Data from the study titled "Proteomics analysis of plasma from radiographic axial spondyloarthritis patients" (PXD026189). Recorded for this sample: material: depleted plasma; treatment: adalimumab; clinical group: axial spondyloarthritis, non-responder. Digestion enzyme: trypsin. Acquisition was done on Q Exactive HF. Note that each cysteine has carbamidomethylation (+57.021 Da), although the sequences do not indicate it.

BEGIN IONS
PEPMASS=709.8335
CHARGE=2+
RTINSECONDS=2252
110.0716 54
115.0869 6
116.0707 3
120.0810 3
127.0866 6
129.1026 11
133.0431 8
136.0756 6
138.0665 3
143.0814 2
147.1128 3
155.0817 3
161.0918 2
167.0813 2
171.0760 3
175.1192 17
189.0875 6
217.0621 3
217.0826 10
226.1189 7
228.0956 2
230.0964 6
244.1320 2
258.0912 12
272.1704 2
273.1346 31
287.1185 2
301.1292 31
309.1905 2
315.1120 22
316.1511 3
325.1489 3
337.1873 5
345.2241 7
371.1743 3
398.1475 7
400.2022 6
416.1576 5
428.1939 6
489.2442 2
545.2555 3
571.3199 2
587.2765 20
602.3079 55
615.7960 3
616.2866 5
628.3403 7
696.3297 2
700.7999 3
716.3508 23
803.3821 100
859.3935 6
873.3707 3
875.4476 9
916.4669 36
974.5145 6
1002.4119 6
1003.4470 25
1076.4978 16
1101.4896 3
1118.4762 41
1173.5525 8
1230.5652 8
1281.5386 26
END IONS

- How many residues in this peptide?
  Length: 13 residues.

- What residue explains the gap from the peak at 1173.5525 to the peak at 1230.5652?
  Gap 57.0127: glycine (G), residue mass 57.0215.

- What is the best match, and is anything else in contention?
  STGPCISNPCGLR
Estimated probability: 90%

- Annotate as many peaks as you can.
  y1 = 175.1192, y3 = 345.2241, y5 = 602.3079, y6 = 716.3508, y7 = 803.3821, y8 = 916.4669, y9 = 1076.4978, y10 = 1173.5525, y10 2+ = 587.2765, y11 = 1230.5652, y11 2+ = 615.7960, b2 = 189.0875, b2-H2O = 171.0760, b3-H2O = 228.0956, b4-H2O = 325.1489, a2 = 161.0918, internal-GP-CO = 127.0866, internal-GP = 155.0817, internal-PC-CO = 230.0964, internal-PC = 258.0912, internal-GPC = 315.1120, internal-PCI = 371.1743, internal-TGPC = 416.1576, internal-GPCI = 428.1939, imm. C(cam) = 133.0431

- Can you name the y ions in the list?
  y1, y3, y5, y6, y7, y8, y9, y10 and y11.

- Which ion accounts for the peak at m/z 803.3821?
  Ion y7 is the peak at m/z 803.3821: the last 7 residues (SNPCGLR), charge 1+.

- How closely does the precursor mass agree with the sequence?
  By calculation the m/z is 709.8294, which means an error of +5.8 ppm.

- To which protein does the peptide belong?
  Keratin, type I cuticular Ha3-I (KRT33A, O76009), residues 381 to 393.